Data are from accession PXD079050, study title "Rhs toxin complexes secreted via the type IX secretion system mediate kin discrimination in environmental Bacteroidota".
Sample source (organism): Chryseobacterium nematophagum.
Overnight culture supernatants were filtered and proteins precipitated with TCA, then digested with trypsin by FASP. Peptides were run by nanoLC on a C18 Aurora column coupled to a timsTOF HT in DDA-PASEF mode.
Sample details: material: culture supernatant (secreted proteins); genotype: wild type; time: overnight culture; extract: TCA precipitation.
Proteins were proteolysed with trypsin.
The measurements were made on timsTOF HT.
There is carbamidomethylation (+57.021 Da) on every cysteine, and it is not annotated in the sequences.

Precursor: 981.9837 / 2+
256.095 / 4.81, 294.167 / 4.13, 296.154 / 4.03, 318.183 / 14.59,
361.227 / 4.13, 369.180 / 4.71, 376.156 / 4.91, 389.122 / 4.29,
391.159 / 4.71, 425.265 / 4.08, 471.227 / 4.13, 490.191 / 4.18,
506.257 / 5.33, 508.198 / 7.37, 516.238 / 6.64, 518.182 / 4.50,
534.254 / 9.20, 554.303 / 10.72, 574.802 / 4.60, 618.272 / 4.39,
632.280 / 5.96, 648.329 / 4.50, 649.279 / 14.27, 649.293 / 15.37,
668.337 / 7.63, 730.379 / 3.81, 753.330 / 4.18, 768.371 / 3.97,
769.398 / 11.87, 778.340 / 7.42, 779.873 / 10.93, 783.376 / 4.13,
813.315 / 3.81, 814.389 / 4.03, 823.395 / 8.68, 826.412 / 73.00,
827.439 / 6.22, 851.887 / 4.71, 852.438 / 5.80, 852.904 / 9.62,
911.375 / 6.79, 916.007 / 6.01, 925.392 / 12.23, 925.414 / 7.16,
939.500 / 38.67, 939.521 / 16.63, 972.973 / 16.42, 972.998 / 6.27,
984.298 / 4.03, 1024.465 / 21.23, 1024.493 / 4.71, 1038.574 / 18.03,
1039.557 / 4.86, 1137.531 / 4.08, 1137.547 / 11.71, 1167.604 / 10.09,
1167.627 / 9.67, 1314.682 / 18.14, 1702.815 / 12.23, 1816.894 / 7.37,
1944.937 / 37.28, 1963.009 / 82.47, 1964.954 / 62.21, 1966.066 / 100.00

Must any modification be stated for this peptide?
The answer is no.

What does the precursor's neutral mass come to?
1961.953 Da, which is the difference m/z − 1.00728 multiplied by 2.

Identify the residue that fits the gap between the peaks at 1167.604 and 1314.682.
gap=147.078; residue=phenylalanine (F); residue mass=147.068

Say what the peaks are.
{"y3 +IHR": 425.265, "y4 +E": 554.303, "y5 +N": 668.337, "y6 +T": 769.398, "y7 +G": 826.412, "y8 +L": 939.500, "y9 +V": 1038.574, "y10 +E": 1167.604, "y11 +F": 1314.682, "y13^2 +ED": 779.873, "y14^2 +S": 823.395, "y15 +G": 1702.815, "b3 +FIG": 318.183, "b5 +SE": 534.254, "b6 +D": 649.279, "b8 +FE": 925.392, "b9 +V": 1024.465, "b10 +L": 1137.547, "y2-H2O": 294.167, "y14-H2O^2": 814.389, "b5-H2O": 516.238, "b7-H2O": 778.340, "a5": 506.257, "precursor-H2O^2": 972.973}

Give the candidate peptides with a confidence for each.
FIGSEDFEVLGTNEIHR
ID confidence: near certain, 99%